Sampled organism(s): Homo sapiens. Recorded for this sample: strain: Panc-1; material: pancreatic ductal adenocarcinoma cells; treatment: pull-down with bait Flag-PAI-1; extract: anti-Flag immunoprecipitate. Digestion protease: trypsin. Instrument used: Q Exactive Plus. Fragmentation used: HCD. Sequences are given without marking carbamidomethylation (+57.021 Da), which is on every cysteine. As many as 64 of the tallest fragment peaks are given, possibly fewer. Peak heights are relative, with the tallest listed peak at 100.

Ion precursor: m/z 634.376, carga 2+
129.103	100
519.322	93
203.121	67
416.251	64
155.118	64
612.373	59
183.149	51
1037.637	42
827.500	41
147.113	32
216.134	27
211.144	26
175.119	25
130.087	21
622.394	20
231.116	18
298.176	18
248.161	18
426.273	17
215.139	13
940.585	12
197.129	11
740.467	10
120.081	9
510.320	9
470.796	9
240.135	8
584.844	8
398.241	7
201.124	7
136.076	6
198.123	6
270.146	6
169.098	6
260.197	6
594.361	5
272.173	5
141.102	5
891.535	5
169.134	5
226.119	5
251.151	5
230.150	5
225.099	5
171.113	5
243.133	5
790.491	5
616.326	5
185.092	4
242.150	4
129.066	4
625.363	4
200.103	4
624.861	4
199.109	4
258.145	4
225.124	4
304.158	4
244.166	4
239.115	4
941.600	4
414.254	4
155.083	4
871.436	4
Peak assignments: 147.113: y1 +K | 248.161: y2 +T | 416.251: y4 +PA | 612.373: y6 +PV | 740.467: y7 +K | 827.500: y8 +S | 414.254: y8 2+ | 940.585: y9 +L | 470.796: y9 2+ | 1037.637: y10 +P | 519.322: y10 2+ | 584.844: y11 2+ +M | 231.116: b2 +VM | 129.103: y1-H2O | 130.087: y1-NH3 | 230.150: y2-H2O | 398.241: y4-H2O | 594.361: y6-H2O | 298.176: y6-NH3 2+ | 510.320: y10-H2O 2+ | 203.121: a2 | 141.102: PA-CO internal | 169.098: PA internal | 169.134: PV-CO internal | 183.149: PL-CO internal | 197.129: PV internal | 198.123: SK-H2O internal | 201.124: LS internal | 211.144: PL internal | 216.134: SK internal | 270.146: PAT internal | 426.273: PLSK internal | 622.394: PLSKPV internal
Call: VMPLSKPVPATK
ID confidence: firm
Mods: none
Formula: C58H102N14O15S
Monoisotopic mass: 1266.7370 Da
Intensity explained: 78%
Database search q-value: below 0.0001
Protein: Kinesin-like protein KIF1A (KIF1A, Q12756)
Location: 1106-1117
Protein's organism: Homo sapiens
Observed mass: 1266.737 Da
Order not fixed by the main ion series: P7-V8, P9-A10